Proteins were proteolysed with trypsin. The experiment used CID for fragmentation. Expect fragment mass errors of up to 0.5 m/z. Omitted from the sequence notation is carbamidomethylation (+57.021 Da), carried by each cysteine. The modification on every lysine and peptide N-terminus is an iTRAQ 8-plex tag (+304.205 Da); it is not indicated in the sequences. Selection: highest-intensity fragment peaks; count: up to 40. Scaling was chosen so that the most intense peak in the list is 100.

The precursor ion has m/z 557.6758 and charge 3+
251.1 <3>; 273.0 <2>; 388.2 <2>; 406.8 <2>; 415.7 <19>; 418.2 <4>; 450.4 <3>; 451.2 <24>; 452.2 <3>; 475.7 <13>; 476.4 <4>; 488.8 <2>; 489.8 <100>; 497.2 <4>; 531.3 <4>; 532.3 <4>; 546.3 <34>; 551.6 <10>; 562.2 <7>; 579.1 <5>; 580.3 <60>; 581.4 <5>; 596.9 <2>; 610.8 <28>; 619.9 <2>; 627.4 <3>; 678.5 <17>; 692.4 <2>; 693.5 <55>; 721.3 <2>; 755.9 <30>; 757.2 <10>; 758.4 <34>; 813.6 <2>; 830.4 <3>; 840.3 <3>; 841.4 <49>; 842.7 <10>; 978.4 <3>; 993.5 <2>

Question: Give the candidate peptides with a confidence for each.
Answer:
* ILFYHLEK: 99%

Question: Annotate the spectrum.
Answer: 415.7 is y_4^2 | 418.2 is b_1 | 451.2 is y_1 | 452.2 is y_1 M+1 | 489.8 is b_5^2 | 497.2 is y_5^2 | 531.3 is b_2 | 546.3 is b_6^2 | 551.6 is parent-18^3 | 580.3 is y_2 | 581.4 is y_2 M+1 | 610.8 is b_7^2 | 627.4 is y_7^2 | 678.5 is b_3 | 693.5 is y_3 | 830.4 is y_4 | 841.4 is b_4 | 978.4 is b_5 | 993.5 is y_5

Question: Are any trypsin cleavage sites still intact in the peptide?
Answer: None.